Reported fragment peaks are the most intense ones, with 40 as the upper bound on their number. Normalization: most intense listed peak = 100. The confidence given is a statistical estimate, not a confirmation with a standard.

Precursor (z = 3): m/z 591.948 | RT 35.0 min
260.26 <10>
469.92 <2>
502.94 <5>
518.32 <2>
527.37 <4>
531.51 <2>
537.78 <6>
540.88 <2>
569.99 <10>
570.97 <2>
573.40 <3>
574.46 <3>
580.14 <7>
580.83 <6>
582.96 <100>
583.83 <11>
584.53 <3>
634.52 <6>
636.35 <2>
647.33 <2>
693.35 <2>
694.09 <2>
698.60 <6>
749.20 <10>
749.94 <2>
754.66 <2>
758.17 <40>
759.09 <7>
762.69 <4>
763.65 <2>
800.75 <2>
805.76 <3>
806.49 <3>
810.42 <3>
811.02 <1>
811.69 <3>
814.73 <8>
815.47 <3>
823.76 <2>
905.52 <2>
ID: YSQKED[+57.0215]RYEEEIK (confidence 0.65) / YSQKE[+57.0215]DRYEEEIK (confidence 0.05)
The peaks do not settle the modification site.
Measured neutral mass: 1772.822 Da
Peak annotations for the leading candidate:
260.26 y2
810.42 y6
569.99 y8(2+)
634.52 y9(2+)
698.60 y10(2+)
762.69 y11(2+)
636.35 b5
758.17 b11(2+)
814.73 b12(2+)
749.20 b11-18(2+) or b11-17(2+)

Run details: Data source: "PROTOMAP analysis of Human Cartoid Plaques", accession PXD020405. Derived from Homo sapiens. Sample details: material: carotid atherosclerotic plaque tissue; clinical group: carotid atherosclerosis; method: SDS-PAGE in-gel tryptic digest, label-free LC-MS/MS; fraction: gel band 14. Proteins were subjected to digestion with trypsin. Fragmentation technique: CID. The fragment scans are low resolution (about ±0.5 m/z).